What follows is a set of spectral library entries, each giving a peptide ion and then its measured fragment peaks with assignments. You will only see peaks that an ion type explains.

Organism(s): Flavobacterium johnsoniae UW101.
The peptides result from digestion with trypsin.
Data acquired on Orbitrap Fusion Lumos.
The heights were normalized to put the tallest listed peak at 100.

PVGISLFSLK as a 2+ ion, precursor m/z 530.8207
120.080 5 F immonium
129.101 6 y1-H2O
130.085 5 y1-NH3
143.117 2 GI-CO internal
147.112 11 y1
169.133 100 a2
171.112 2 GI internal
173.128 4 IS-CO internal
197.127 22 b2
201.122 5 IS internal
217.096 1 FS-H2O internal
235.107 2 FS internal
240.133 4 GIS-H2O internal
242.186 1 y2-H2O
254.149 21 b3
258.144 7 GIS internal
260.196 7 y2
261.158 1 LF internal
329.216 1 y3-H2O
330.180 5 SLF-H2O internal
339.238 8 a4
347.227 18 y3
348.190 5 SLF internal
357.211 2 VGIS internal
367.233 3 b4
371.227 3 GISL internal
435.221 3 SLFS internal
436.254 2 b5-H2O
454.263 2 b5
476.285 2 y4-H2O
494.295 17 y4
549.337 2 b6-H2O
567.347 1 b6
589.367 1 y5-H2O
607.379 7 y5
676.398 2 y6-H2O
694.409 23 y6
807.492 5 y7
846.504 3 y8-H2O
864.513 68 y8
945.569 1 y9-H2O
963.581 25 y9
Confidence in the match: 99%